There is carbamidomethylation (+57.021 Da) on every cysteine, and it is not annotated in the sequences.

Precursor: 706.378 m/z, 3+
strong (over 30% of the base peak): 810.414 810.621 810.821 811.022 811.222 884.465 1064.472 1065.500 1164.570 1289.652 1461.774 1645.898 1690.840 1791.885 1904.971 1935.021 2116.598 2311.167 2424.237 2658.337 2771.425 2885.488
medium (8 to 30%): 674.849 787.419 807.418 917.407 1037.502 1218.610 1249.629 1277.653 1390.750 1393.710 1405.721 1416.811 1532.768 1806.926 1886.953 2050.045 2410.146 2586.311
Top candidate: LVITGTSGVACAMALQHFLK
Assignment confidence: high
Not ruled out: none found
Chemical formula: C94H157N25O26S2 | Theoretical neutral mass: 2116.1173 Da | Matched intensity: 23% | Bond coverage: 6 of 19 | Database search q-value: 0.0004 | Residues whose order the peaks leave open: L1-V2, G5-T6, S7-V9, C11-K20
Explained peaks:
mz,ion
1218.610,y10
1289.652,y11
1532.768,y14
1690.840,y16
1791.885,y17
1904.971,y18
1886.953,y18-H2O

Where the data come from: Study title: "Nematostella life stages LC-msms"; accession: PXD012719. The biological material was derived from Nematostella vectensis. Enzyme: trypsin. The instrument in this experiment was Q Exactive. Charge deconvolution was applied to those fragments whose charge was readable.